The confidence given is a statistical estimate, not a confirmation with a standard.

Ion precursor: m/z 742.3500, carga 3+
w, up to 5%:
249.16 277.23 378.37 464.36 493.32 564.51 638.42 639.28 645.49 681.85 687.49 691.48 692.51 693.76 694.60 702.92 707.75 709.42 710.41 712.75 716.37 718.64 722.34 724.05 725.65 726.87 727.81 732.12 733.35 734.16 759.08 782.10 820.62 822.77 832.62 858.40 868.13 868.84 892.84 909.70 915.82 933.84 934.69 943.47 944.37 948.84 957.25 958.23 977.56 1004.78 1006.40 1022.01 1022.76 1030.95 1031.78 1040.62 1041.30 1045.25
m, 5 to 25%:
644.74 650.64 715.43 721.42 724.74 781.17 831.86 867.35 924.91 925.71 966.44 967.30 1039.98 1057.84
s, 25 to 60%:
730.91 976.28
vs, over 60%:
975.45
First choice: FETDATNGTAHFLEHM[+15.9949]IFK (confident)
PTMs: oxidation on M16
Chemical formula: C100H145N25O31S
Monoisotopic mass: 2224.0259 Da
Share of listed intensity explained: 45%
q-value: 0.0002
Order not shown by the fragments: F1-E2, G8-I17, F18-K19
Annotated peaks: a2 at 249.16; y10++ or b17+++ at 644.74; y12++ at 724.05; y13++ at 781.17; y14++ at 831.86; y15++ at 867.35; y16++ at 924.91; b17++ at 966.44; y17++ at 975.45

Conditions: This one is from Selaginella moellendorffii. Sample details: run type: fraction series; material: green tissue; extract: native protein extract, size exclusion chromatography; fraction: SEC fraction 06. The protein sample was treated with trypsin for digestion. Acquired on Orbitrap Fusion Lumos. Expect fragment mass errors of up to 0.5 m/z.